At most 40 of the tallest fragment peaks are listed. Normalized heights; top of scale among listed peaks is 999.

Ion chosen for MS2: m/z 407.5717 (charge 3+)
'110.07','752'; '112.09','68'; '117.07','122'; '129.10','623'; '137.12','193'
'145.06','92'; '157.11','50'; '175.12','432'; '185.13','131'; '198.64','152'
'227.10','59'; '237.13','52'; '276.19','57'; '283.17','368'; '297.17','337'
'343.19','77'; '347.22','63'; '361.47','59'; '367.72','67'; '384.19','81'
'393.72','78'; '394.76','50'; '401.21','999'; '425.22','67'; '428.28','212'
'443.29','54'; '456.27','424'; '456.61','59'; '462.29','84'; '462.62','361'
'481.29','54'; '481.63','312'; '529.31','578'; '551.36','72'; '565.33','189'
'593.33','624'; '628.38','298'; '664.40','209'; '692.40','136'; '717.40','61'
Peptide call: RWIHVKPER
P(correct): 99%
Not ruled out: none found
Mods: none
Formula: C56H89N19O12
Bonds covered: 6 of 8
Protein: Zinc finger and BTB domain-containing protein 43 (ZBTB43, O43298)
Organism: Homo sapiens
Precursor neutral mass: 1219.693 Da
Residues whose order the peaks leave open: R1-W2, P7-E8
Explained peaks: 110.07 (immonium H), 112.09 (immonium R-NH3), 157.11 (y1-H2O), 175.12 (y1), 227.10 (int PE), 237.13 (int HV), 297.17 (b4++), 343.19 (b2), 384.19 (y3-NH3), 401.21 (y3), 428.28 (a3), 456.27 (b3), 529.31 (y4), 565.33 (a4), 593.33 (b4), 628.38 (y5), 664.40 (a5), 692.40 (b5)

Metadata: The sample originates from Homo sapiens. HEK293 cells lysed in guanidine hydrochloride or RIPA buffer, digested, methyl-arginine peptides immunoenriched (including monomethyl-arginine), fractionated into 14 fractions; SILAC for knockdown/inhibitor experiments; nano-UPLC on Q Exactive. Recorded for this sample: strain: HEK293; material: cells; method: SILAC labelling; fraction: 03. Digest: trypsin. Fragmentation = HCD.